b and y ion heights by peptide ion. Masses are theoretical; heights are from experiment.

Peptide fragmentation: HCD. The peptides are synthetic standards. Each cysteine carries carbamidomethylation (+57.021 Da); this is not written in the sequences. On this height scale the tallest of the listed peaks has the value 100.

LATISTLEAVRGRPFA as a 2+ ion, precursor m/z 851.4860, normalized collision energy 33
• 185.13 [33%] <b2>
• 237.12 [5%] <y2>
• 286.18 [68%] <b3>
• 334.18 [26%] <y3>
• 399.26 [6%] <b4>
• 437.26 [38%] <y8++>
• 486.29 [5%] <b5>
• 490.28 [6%] <y4>
• 547.30 [29%] <y5>
• 558.32 [6%] <y10++>
• 608.84 [5%] <y11++>
• 652.36 [13%] <y12++>
• 684.90 [100%] <b13++>
• 708.90 [10%] <y13++>
• 733.43 [7%] <b14++>
• 759.43 [19%] <y14++>
• 794.94 [11%] <y15++>
• 806.96 [19%] <b15++>
• 829.47 [52%] <b8>
• 873.51 [16%] <y8>
• 1002.55 [8%] <y9>
• 1303.71 [15%] <y12>

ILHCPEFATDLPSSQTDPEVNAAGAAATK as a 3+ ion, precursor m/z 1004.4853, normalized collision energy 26
• 147.11 [2%] <y1>
• 248.16 [5%] <y2>
• 319.20 [7%] <y3>
• 364.23 [5%] <b3>
• 390.23 [7%] <y4>
• 461.27 [2%] <y5>
• 484.74 [3%] <b8++>
• 518.29 [14%] <y6>
• 524.26 [13%] <b4>
• 535.26 [1%] <b9++>
• 550.29 [41%] <y12++>
• 589.33 [12%] <y7>
• 592.77 [18%] <b10++>
• 607.80 [4%] <y13++>
• 649.32 [9%] <b11++>
• 660.37 [9%] <y8>
• 697.84 [3%] <b12++>
• 722.36 [2%] <y15++>
• 750.36 [6%] <b6>
• 765.87 [1%] <y16++>
• 774.41 [26%] <y9>
• 848.90 [13%] <b15++>
• 857.92 [48%] <y18++>
• 873.48 [15%] <y10>
• 897.43 [9%] <b7>
• 899.43 [6%] <b16++>
• 914.46 [5%] <y19++>
• 956.94 [6%] <b17++>
• 968.47 [13%] <b8>
• 1002.52 [5%] <y11>
• 1069.51 [6%] <b9>
• 1069.99 [1%] <b19++>
• 1099.57 [100%] <y12>
• 1184.54 [39%] <b10>
• 1212.06 [3%] <b22++>
• 1214.60 [30%] <y13>
• 1297.62 [83%] <b11>
• 1315.65 [30%] <y14>
• 1443.71 [3%] <y15>
• 1481.71 [6%] <b13>
• 1530.74 [4%] <y16>
• 1568.74 [3%] <b14>
• 1617.77 [3%] <y17>
• 1696.80 [4%] <b15>
• 1714.82 [9%] <y18>
• 1912.87 [8%] <b17>

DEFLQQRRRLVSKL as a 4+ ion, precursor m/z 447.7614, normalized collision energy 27
• 132.10 [12%] <y1>
• 245.08 [14%] <b2>
• 343.23 [3%] <y8+++>
• 392.15 [1%] <b3>
• 410.55 [1%] <b9+++>
• 428.61 [3%] <y10+++>
• 466.30 [16%] <y11+++>
• 515.32 [100%] <y12+++>
• 552.98 [47%] <b13+++>
• 558.34 [12%] <y13+++>

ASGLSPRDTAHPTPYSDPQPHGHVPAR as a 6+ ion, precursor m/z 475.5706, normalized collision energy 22
• 159.08 [16%] <b2>
• 172.11 [5%] <y3++>
• 175.12 [2%] <y1>
• 221.64 [1%] <y4++>
• 246.16 [1%] <y2>
• 290.83 [6%] <y8+++>
• 329.18 [1%] <b4>
• 343.21 [25%] <y3>
• 365.87 [100%] <y10+++>
• 387.21 [5%] <y7++>
• 416.21 [1%] <b5>
• 431.22 [4%] <b13+++>
• 433.22 [2%] <y12+++>
• 435.74 [56%] <y8++>
• 442.28 [2%] <y4>
• 499.77 [1%] <y9++>
• 513.27 [2%] <b6>
• 519.92 [22%] <y14+++>
• 547.27 [5%] <b11++>
• 548.29 [48%] <y10++>
• 585.28 [5%] <b17+++>
• 585.96 [4%] <y16+++>
• 605.81 [4%] <y11++>
• 636.36 [4%] <y6>
• 646.32 [3%] <b13++>
• 649.32 [11%] <y12++>
• 730.86 [2%] <y13++>
• 776.38 [4%] <b15++>
• 779.38 [8%] <y21+++>
• 779.38 [8%] <y14++>
• 870.47 [2%] <y8>
• 877.41 [5%] <b17++>
• 878.43 [2%] <y16++>

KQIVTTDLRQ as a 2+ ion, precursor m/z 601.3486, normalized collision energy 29
• 147.08 [6%] <y1>
• 257.16 [22%] <b2>
• 303.18 [4%] <y2>
• 367.20 [2%] <y6++>
• 370.24 [34%] <b3>
• 416.26 [100%] <y3>
• 416.73 [2%] <y7++>
• 469.31 [24%] <b4>
• 531.29 [9%] <y4>
• 537.30 [16%] <y9++>
• 570.36 [5%] <b5>
• 632.34 [20%] <y5>
• 671.41 [2%] <b6>
• 733.38 [64%] <y6>
• 786.44 [32%] <b7>
• 832.45 [69%] <y7>
• 899.52 [1%] <b8>
• 945.54 [91%] <y8>
• 1055.62 [2%] <b9>
• 1073.59 [39%] <y9>

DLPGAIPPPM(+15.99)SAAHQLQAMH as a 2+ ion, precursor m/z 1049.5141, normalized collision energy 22
• 156.08 [2%] <y1>
• 358.15 [1%] <y3>
• 454.23 [13%] <b5>
• 567.31 [25%] <b6>
• 664.37 [2%] <b7>
• 669.31 [1%] <y12++>
• 766.36 [100%] <y14++>
• 822.90 [5%] <y15++>
• 864.41 [1%] <y7>
• 906.46 [1%] <b18++>
• 935.45 [23%] <y8>
• 935.46 [23%] <y18++>
• 971.98 [2%] <b19++>
• 992.00 [6%] <y19++>
• 1434.66 [4%] <y13>
• 1531.71 [36%] <y14>

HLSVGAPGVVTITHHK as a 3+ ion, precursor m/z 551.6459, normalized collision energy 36
• 147.11 [11%] <y1>
• 211.12 [2%] <y3++>
• 251.15 [47%] <b2>
• 284.17 [41%] <y2>
• 318.18 [2%] <y5++>
• 331.68 [10%] <b7++>
• 338.18 [7%] <b3>
• 360.20 [10%] <b8++>
• 368.71 [10%] <y6++>
• 409.73 [2%] <b9++>
• 418.24 [6%] <y7++>
• 421.23 [28%] <y3>
• 437.25 [9%] <b4>
• 494.27 [20%] <b5>
• 496.29 [2%] <y9++>
• 509.79 [2%] <b11++>
• 522.28 [43%] <y4>
• 544.81 [15%] <y10++>
• 565.31 [100%] <b6>
• 635.36 [25%] <y5>
• 719.38 [86%] <b8>
• 736.41 [79%] <y6>
• 818.45 [43%] <b9>
• 835.48 [47%] <y7>
• 917.52 [7%] <b10>
• 934.55 [4%] <y8>
• 991.57 [17%] <y9>
• 1088.62 [15%] <y10>
• 1216.68 [2%] <y12>

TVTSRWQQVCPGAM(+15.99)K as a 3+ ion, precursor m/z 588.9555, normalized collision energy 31
• 147.11 [10%] <y1>
• 201.12 [31%] <b2>
• 260.13 [2%] <y5++>
• 294.15 [7%] <y2>
• 340.15 [2%] <y6++>
• 365.19 [2%] <y3>
• 422.21 [5%] <y4>
• 494.25 [5%] <b8++>
• 519.26 [33%] <y5>
• 543.79 [2%] <b9++>
• 545.30 [3%] <b5>
• 679.29 [16%] <y6>
• 688.83 [2%] <y11++>
• 700.84 [4%] <b12++>
• 731.38 [1%] <b6>
• 732.35 [11%] <y12++>
• 736.36 [2%] <b13++>
• 778.36 [4%] <y7>
• 782.87 [100%] <y13++>
• 832.41 [2%] <y14++>
• 859.44 [5%] <b7>
• 906.42 [2%] <y8>
• 987.50 [5%] <b8>
• 1086.57 [3%] <b9>

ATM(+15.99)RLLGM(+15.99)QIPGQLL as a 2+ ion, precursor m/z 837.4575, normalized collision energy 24
• 245.19 [3%] <y2>
• 373.24 [2%] <y3>
• 430.27 [1%] <y4>
• 453.73 [1%] <b8++>
• 476.23 [1%] <b4>
• 517.76 [5%] <b9++>
• 527.32 [100%] <y5>
• 574.30 [7%] <b10++>
• 589.31 [2%] <b5>
• 622.83 [2%] <b11++>
• 640.40 [4%] <y6>
• 651.34 [1%] <b12++>
• 702.40 [9%] <b6>
• 715.37 [14%] <b13++>
• 751.42 [1%] <y13++>
• 759.42 [1%] <b7>
• 768.46 [1%] <y7>
• 771.91 [20%] <b14++>
• 906.45 [3%] <b8>
• 915.50 [1%] <y8>
• 972.52 [2%] <y9>
• 1034.51 [4%] <b9>
• 1085.60 [1%] <y10>
• 1147.60 [92%] <b10>
• 1198.69 [1%] <y11>
• 1301.67 [2%] <b12>
• 1354.79 [1%] <y12>
• 1429.73 [3%] <b13>

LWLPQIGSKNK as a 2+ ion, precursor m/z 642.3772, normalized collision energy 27
• 147.11 [2%] <y1>
• 261.16 [2%] <y2>
• 300.17 [93%] <b2>
• 387.73 [1%] <y7++>
• 389.25 [1%] <y3>
• 413.25 [16%] <b3>
• 436.25 [25%] <y8++>
• 476.28 [1%] <y4>
• 492.80 [29%] <y9++>
• 510.31 [1%] <b4>
• 533.30 [7%] <y5>
• 569.32 [1%] <b10++>
• 585.84 [7%] <y10++>
• 638.37 [1%] <b5>
• 646.39 [5%] <y6>
• 751.45 [2%] <b6>
• 774.45 [3%] <y7>
• 808.47 [1%] <b7>
• 871.50 [100%] <y8>
• 984.58 [25%] <y9>
• 1023.60 [1%] <b9>
• 1137.64 [1%] <b10>
• 1170.66 [1%] <y10>